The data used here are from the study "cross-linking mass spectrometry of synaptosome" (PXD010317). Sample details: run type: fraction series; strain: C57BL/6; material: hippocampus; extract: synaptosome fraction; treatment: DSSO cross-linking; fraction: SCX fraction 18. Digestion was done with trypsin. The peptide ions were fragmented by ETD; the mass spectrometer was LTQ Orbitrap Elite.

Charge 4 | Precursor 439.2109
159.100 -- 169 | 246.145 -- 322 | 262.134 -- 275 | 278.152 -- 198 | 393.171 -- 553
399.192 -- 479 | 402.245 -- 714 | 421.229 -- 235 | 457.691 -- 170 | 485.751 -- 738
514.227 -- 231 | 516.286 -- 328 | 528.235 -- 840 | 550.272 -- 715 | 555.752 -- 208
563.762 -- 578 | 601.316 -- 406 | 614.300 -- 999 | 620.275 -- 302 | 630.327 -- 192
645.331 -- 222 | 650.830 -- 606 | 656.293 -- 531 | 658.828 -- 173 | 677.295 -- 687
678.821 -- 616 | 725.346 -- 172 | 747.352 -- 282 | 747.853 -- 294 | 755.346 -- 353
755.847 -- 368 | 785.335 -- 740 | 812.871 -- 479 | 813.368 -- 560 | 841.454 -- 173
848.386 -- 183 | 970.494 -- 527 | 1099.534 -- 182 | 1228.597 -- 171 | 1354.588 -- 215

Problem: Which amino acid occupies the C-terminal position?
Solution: K (lysine).

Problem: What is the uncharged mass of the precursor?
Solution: The expression (m/z − 1.00728) × 4 evaluates to 1752.814 Da.

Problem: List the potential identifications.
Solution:
#1 IDRNEVPEEQEHMK (0.99)

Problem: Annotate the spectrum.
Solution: 614.300 [c10 2+]; 528.235 [z4]; 785.335 [z6]; 485.751 [c8 2+]; 550.272 [c9 2+]; 402.245 [c3]; 677.295 [z11 2+]; 678.821 [c11 2+]; 813.368 [c13 2+ 13C]; 393.171 [z6 2+]; 656.293 [z5]; 970.494 [c8]; 399.192 [z3]; 812.871 [c13 2+]; 755.847 [z12 2+ 13C]; 755.346 [z12 2+]; 516.286 [c4]; 246.145 [c2]; 620.275 [z10 2+]; 747.853 [c12 2+ 13C]; 747.352 [c12 2+]; 262.134 [z2]; 421.229 [c7 2+]; 645.331 [c5]; 1354.588 [z11+H]; 555.752 [z9 2+]; 278.152 [y2]; 1099.534 [c9]; 841.454 [c7]; 457.691 [z7 2+]

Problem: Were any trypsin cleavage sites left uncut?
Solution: 1 missed, following R3.

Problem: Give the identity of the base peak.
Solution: At m/z 614.300 the ion is c10 2+, which denotes the first 10 residues (IDRNEVPEEQ), charge 2+.

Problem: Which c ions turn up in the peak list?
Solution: c2, c3, c4, c5, c7, c8, c9, c10, c11, c12 and c13.